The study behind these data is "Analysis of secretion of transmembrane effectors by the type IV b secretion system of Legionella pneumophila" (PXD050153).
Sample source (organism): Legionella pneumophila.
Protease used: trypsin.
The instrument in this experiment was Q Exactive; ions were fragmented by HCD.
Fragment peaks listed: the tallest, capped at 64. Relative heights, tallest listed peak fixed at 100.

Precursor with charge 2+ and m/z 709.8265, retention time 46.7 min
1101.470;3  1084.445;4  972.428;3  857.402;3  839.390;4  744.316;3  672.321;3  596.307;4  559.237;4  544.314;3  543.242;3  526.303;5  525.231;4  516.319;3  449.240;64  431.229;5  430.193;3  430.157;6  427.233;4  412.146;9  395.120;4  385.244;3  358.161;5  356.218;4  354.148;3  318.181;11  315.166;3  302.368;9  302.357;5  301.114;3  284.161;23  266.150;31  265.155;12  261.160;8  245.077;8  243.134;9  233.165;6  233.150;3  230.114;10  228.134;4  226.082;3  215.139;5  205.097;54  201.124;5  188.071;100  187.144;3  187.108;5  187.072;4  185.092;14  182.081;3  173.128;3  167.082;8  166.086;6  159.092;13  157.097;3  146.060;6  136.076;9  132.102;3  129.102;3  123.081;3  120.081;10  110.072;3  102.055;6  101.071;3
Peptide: ENGEISNLDEIW
Posterior probability: 80%
Close rivals: ENGELSNLDEIW - 20%
Mass alone cannot separate the I and L versions.
Neutral mass: 1417.638 Da
Peak identities for the leading candidate: 205.097 y(1); 318.181 y(2); 301.114 b(3); 430.157 b(4); 543.242 b(5); 744.316 b(7); 857.402 b(8); 972.428 b(9); 1101.470 b(10); 226.082 b(2)-H2O; 412.146 b(4)-H2O; 525.231 b(5)-H2O; 839.390 b(8)-H2O; 1084.445 b(10)-NH3; 102.055 a(1); 315.166 int(ISN); 358.161 int(LDE); 430.193 int(SNLD); 159.092 imm W